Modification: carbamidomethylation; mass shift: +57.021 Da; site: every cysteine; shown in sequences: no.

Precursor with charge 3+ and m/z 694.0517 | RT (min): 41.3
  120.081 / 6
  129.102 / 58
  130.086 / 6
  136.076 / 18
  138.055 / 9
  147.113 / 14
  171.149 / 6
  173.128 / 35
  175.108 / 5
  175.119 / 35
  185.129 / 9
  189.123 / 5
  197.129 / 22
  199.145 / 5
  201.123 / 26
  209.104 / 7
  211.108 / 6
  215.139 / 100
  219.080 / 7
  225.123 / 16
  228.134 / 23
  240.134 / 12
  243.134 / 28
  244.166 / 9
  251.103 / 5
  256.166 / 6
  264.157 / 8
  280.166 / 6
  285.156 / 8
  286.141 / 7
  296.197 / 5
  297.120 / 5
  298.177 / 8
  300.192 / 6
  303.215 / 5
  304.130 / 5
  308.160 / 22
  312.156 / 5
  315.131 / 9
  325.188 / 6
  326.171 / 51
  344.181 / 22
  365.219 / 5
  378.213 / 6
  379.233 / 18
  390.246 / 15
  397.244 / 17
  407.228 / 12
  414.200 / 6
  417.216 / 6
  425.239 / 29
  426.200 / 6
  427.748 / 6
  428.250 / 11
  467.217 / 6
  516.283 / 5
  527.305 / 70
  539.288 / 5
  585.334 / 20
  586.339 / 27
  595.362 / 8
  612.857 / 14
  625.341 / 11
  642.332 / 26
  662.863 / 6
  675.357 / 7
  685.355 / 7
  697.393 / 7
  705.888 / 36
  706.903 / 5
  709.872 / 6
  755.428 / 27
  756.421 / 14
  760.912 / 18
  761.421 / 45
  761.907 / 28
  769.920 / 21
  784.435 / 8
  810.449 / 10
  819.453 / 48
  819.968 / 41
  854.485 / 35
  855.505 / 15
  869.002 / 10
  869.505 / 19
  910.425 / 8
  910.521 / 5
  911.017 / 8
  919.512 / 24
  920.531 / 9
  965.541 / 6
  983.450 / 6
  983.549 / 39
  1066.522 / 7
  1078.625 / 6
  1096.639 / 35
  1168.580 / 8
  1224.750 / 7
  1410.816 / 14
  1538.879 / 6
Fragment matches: 175.119: y1 +R, 303.215: y2 +K, 390.246: y3 +S, 527.305: y4 +H, 264.157: y4^2+, 642.332: y5 +D, 378.213: y6^2+ +L, 854.485: y7 +V, 427.748: y7^2+, 612.857: y10^2+ +KLE, 705.888: y12^2+ +GE, 769.920: y13^2+ +Q, 819.453: y14^2+ +V, 919.512: y16^2+ +TV, 243.134: b2 +EL, 344.181: b3 +T, 760.912: y13-H2O^2+, 810.449: y14-H2O^2+, 225.123: b2-H2O, 326.171: b3-H2O, 425.239: b4-H2O, 215.139: a2, 171.149: internal VV-CO, 173.128: internal TV-CO, 199.145: internal VV, 201.123: internal TV, 228.134: internal VQ, 285.156: internal VQG, 297.120: internal QGE-H2O, 300.192: internal TVV, 315.131: internal QGE, 414.200: internal VQGE, 428.250: internal TVVQ
Hits:
1. ELTVVQGEKLEVLDHSKR (confidence 99%)
Molecular formula: C90H154N26O30
Calculated monoisotopic mass: 2079.1324 Da
Mass error: +0.4 ppm
Cleavages seen: 13 of 17

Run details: Species: Homo sapiens. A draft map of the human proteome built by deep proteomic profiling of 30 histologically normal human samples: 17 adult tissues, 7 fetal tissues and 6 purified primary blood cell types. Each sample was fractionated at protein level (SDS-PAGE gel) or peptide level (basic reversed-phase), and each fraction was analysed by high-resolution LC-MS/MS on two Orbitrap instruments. Sample conditions: clinical group: histologically normal; time: fetal; material: gut; extract: basic reversed-phase peptide fractionation; method: basic reversed-phase fractionation, LTQ Orbitrap Elite; fraction: 05. Peptides were generated by digestion with trypsin. Fragmented by HCD.